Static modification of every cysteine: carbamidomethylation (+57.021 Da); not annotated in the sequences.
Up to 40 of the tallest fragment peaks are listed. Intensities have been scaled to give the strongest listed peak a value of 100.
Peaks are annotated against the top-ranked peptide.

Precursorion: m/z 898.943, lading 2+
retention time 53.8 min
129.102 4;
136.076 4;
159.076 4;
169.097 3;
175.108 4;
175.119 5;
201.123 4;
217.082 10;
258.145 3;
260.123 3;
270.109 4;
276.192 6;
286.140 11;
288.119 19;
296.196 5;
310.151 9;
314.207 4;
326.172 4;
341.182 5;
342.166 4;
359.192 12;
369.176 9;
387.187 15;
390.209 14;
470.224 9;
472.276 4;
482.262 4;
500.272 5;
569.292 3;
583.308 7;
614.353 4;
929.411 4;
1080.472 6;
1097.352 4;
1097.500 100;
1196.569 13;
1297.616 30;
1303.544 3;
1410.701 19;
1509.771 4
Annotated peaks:
  175.119 y1+ +R
  390.209 y3+ +SQ
  929.411 y7+
  1097.500 y9+ +PA
  1196.569 y10+ +V
  1297.616 y11+ +T
  1410.701 y12+ +I
  1509.771 y13+ +V
  217.082 b2+ +TN(deam)
  288.119 b3+ +A
  387.187 b4+ +V
  500.272 b5+ +I
  1080.472 y9-NH3+
  270.109 b3-H2O+
  369.176 b4-H2O+
  482.262 b5-H2O+
  583.308 b6-H2O+
  260.123 a3+
  359.192 a4+
  472.276 a5+
  169.097 int(PA)
  201.123 int(TV)
  286.140 int(N(deam)AV)
  296.196 int(VIT-H2O)
  314.207 int(VIT)
  136.076 Imm-Y
Candidate peptides:
1. TN(deam)AVITVPAYFNDSQR, confident, 99%
Formula: C79H121N21O27; Monoisotopic mass: 1795.8741 Da; Cleavages seen: 9 of 15; Neutral mass: 1795.871 Da; Order not fixed by the main ion series: T1-N2, P8-A9, Y10-D13, S14-Q15

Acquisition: This one is from Homo sapiens. The sample: clinical group: histologically normal; time: adult; material: monocytes; extract: basic reversed-phase peptide fractionation; method: basic reversed-phase fractionation, LTQ Orbitrap Elite; fraction: 14. For these spectra the fragmentation method was HCD.